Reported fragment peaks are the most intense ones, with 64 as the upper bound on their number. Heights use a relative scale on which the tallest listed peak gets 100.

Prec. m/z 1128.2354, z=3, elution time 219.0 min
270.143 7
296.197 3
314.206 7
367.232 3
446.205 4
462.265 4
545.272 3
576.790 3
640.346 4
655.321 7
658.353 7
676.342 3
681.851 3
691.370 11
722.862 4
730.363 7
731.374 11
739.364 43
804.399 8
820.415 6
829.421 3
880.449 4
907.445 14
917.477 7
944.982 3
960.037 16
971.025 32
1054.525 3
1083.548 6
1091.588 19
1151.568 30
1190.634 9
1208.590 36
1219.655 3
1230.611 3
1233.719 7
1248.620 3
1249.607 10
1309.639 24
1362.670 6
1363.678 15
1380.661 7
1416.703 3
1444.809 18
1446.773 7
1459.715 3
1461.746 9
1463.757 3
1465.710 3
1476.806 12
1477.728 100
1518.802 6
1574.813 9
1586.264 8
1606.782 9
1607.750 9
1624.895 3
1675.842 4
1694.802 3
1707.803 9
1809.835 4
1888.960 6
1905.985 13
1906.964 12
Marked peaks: 462.265 = y4+; 691.370 = y6+ +TQ; 820.415 = y7+ +E; 907.445 = y8+ +S; 1054.525 = y9+ +F; 1151.568 = y10+ +P; 1208.590 = y11+ +G; 1309.639 = y12+ +T; 655.321 = y12++; 1380.661 = y13+ +A; 1477.728 = y14+ +P; 739.364 = y14++; 1606.782 = y15+ +E; 1707.803 = y16+ +T; 314.206 = b3+ +IVT; 545.272 = b5+ +AC(cam); 658.353 = b6+ +L; 1219.655 = b11+; 1461.746 = b13+ +NQ; 731.374 = b13++; 1574.813 = b14+ +L; 1905.985 = b17+ +TTE; 1362.670 = y13-H2O+; 1459.715 = y14-H2O+; 730.363 = y14-H2O++; 296.197 = b3-H2O+; 367.232 = b4-H2O+; 640.346 = b6-H2O+; 722.862 = b13-NH3++; 880.449 = b16-NH3++; 1888.960 = b17-NH3+; 944.982 = b17-NH3++; 270.143 = internal PAT; 446.205 = internal TAC(cam)L; 676.342 = internal PVEHVN
Top candidate: IVTAC(cam)LPVEHVNQLTTEPATGPFSETQSSLR (confidence 99%)
Modifications: carbamidomethylation on C5 | Formula: C146H236N40O50S | Mass error: -0.9 ppm | Cleavages seen: 18 of 30 | Protein: ZZ-type zinc finger-containing protein 3 (ZZZ3, Q8IYH5) | Protein positions: 282-312 | Residues the ladder does not order: I1-T3, A4-C5, P7-V11, N12-Q13, T26-Q27, S28-R31

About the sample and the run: Organism of origin: Homo sapiens. The sample: strain: K562; treatment: none (nuclear proteome); extract: nuclear extract, FASP digest; method: label-free, SAX fractionation; fraction: SAX pH 8. Enzyme: trypsin. Fragmented using HCD.